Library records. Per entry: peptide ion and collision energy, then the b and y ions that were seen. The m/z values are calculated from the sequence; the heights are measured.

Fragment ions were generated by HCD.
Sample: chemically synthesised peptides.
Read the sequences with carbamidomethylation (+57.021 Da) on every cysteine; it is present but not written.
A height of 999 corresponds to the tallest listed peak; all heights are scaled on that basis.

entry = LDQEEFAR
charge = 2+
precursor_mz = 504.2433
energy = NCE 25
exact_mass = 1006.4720
#M/Z	INTENSITY	Annotation
175.119	148	y1
229.118	550	b2
246.156	235	y2
261.637	11	y4 2+
326.158	3	y5 2+
357.177	216	b3
390.188	525	y6 2+
393.224	400	y3
447.701	113	y7 2+
486.219	104	b4
522.267	615	y4
615.262	40	b5
651.310	885	y5
762.330	281	b6
779.368	999	y6
833.368	15	b7
894.395	973	y7

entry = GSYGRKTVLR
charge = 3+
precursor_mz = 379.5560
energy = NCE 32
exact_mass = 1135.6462
#M/Z	INTENSITY	Annotation
145.061	73	b2
175.119	318	y1
288.203	141	y2
308.711	11	y5 2+
375.698	5	b7 2+
386.761	30	y6 2+
387.271	141	y3
415.272	999	y7 2+
496.804	957	y8 2+
521.247	6	b5
540.320	113	y9 2+
616.414	124	y5
649.342	20	b6

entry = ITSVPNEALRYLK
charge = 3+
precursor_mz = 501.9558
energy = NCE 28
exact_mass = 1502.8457
#M/Z	INTENSITY	Annotation
147.113	27	y1
215.139	123	b2
260.197	9	y2
302.171	4	b3
382.245	2	y6 2+
401.239	1	b4
423.260	6	y3
503.788	16	y8 2+
552.314	999	y9 2+
579.361	13	y4
601.848	83	y10 2+
645.364	411	y11 2+
679.377	1	b12 2+
692.445	17	y5
695.888	401	y12 2+
763.482	26	y6
892.525	22	y7
1006.568	26	y8
1103.621	141	y9
1244.663	6	b11

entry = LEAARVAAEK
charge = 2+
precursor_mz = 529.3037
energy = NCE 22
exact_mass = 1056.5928
#M/Z	INTENSITY	Annotation
147.113	600	y1
243.134	370	b2
276.155	217	y2
314.171	76	b3
347.193	207	y3
408.240	999	y8 2+
418.230	57	y4
456.251	119	b9 2+
472.762	248	y9 2+
517.298	65	y5
640.378	59	b6
711.415	182	b7
744.436	87	y7
782.452	329	b8
815.473	402	y8
911.495	798	b9
944.516	61	y9

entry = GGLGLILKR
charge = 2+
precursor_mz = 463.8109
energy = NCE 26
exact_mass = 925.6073
#M/Z	INTENSITY	Annotation
115.050	17	b2
175.119	195	y1
228.134	127	b3
265.195	27	y4 2+
285.156	259	b4
303.214	126	y2
321.737	95	y5 2+
350.247	682	y6 2+
398.240	232	b5
406.789	495	y7 2+
416.298	467	y3
435.300	193	y8 2+
511.324	107	b6
529.382	861	y4
624.408	33	b7
642.466	282	y5
699.488	999	y6
752.503	10	b8
812.572	37	y7

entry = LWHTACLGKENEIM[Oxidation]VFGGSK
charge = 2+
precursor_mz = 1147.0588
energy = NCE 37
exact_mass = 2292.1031
#M/Z	INTENSITY	Annotation
147.113	174	y1
234.145	189	y2
291.166	316	y3
348.188	734	y4
437.230	987	b3
495.256	999	y5
538.277	237	b4
594.325	349	y6
609.314	198	b5
741.360	195	y7
769.345	312	b6
854.444	122	y8
882.429	102	b7

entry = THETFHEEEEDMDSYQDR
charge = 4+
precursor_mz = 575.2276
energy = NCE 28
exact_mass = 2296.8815
#M/Z	INTENSITY	Annotation
175.119	89	y1
209.606	17	y3 2+
239.114	127	b2
290.146	86	y2
291.138	49	y4 2+
334.654	36	y5 2+
368.156	38	b3
377.169	5	b6 2+
392.167	9	y6 2+
418.204	434	y3
441.691	9	b7 2+
469.204	7	b4
506.212	55	b8 2+
570.733	147	b9 2+
581.268	235	y4
616.273	21	b5
635.255	144	b10 2+
668.300	311	y5
692.768	999	b11 2+
753.331	24	b6
758.288	64	b12 2+
783.327	203	y6
815.802	168	b13 2+
841.815	6	y13 2+
859.318	53	b14 2+
882.374	29	b7
1011.417	28	b8
1140.459	6	b9
1384.529	18	b11

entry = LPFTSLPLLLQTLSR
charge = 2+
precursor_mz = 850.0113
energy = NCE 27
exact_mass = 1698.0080
#M/Z	INTENSITY	Annotation
211.144	72	b2
459.260	54	b4
546.292	89	b5
659.376	176	b6
1040.646	999	y9
1153.730	90	y10
1240.762	82	y11
1341.810	85	y12
1488.878	74	y13